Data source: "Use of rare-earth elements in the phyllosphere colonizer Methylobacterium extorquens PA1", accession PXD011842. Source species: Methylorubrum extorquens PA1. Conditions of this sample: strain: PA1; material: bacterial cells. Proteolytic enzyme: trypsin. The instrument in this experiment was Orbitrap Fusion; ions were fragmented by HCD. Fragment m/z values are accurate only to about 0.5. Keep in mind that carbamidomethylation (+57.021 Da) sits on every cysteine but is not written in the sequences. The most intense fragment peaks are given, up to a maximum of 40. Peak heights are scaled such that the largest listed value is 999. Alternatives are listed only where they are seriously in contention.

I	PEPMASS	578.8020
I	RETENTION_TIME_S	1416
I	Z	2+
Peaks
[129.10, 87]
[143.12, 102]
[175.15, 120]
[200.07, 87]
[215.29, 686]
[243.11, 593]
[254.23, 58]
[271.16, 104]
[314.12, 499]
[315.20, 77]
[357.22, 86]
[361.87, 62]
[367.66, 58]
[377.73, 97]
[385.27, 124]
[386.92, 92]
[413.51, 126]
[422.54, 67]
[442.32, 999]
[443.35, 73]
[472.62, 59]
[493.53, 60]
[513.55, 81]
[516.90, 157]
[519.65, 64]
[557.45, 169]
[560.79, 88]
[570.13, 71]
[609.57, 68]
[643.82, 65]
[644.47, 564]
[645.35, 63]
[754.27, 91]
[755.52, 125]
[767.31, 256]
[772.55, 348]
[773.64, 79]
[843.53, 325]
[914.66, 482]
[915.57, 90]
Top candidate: IEAAQSDPAVR (confident)
Mods: none
Calculated mass: 1155.5884 Da
Precursor error: +0.9 ppm
Bonds covered: 7 of 10
Species: Methylorubrum extorquens
Measured neutral mass: 1155.589 Da
Order taken from the database: I1-E2, P8-V10
Fragment assignments: 175.15: y1 +R | 442.32: y4 +PAV | 557.45: y5 +D | 644.47: y6 +S | 772.55: y7 +Q | 386.92: y7^2 | 843.53: y8 +A | 422.54: y8^2 | 914.66: y9 +A | 243.11: b2 +IE | 314.12: b3 +A | 385.27: b4 +A | 755.52: y7-17 | 377.73: y7-18^2 | 413.51: y8-18^2 | 215.29: a2 | 357.22: a4 | 513.55: b5 or y10-18^2 | 443.35: y4+i | 645.35: y6+i | 773.64: y7+i | 915.57: y9+i